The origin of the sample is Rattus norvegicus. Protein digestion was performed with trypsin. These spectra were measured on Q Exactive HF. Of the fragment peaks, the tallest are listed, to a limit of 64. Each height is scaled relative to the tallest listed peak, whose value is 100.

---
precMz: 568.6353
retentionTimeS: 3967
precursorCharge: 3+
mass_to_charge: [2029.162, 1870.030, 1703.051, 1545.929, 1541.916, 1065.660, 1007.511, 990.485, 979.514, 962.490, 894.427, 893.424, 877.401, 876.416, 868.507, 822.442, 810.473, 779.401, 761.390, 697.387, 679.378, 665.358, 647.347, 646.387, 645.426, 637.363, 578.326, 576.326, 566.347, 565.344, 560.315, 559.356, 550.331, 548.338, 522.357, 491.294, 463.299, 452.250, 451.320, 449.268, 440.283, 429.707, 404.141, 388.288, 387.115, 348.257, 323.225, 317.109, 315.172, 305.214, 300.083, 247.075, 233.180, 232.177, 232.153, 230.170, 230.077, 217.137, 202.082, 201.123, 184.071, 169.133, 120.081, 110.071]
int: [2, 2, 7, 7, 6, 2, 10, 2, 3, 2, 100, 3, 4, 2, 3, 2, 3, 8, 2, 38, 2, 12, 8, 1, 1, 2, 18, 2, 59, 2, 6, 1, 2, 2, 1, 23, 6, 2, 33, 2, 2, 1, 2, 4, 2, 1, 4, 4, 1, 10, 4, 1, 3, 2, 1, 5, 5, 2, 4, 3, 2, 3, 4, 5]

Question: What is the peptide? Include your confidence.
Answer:
* [TMTpro]-WSSNDLMDK[TMTpro] | 0.99

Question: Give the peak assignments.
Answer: 184.07 internal SN-H2O, 202.08 internal SN, 230.08 internal ND, 247.08 internal MD, 305.21 whole tag, 317.11 internal SND, 404.14 internal SSND, 451.32 y1+, 463.30 a1+, 491.29 b1+, 548.34 y2-H2O+, 550.33 a2+, 560.32 b2-H2O+, 566.35 y2+, 578.33 b2+, 637.36 a3+, 647.35 b3-H2O+, 665.36 b3+, 679.38 y3-H2O+, 697.39 y3+, 761.39 b4-H2O+, 779.40 b4+, 810.47 y4+, 876.42 b5-H2O+, 877.40 b5-NH3+, 894.43 b5+, 979.51 a6+, 990.49 b6-NH3+, 1007.51 b6+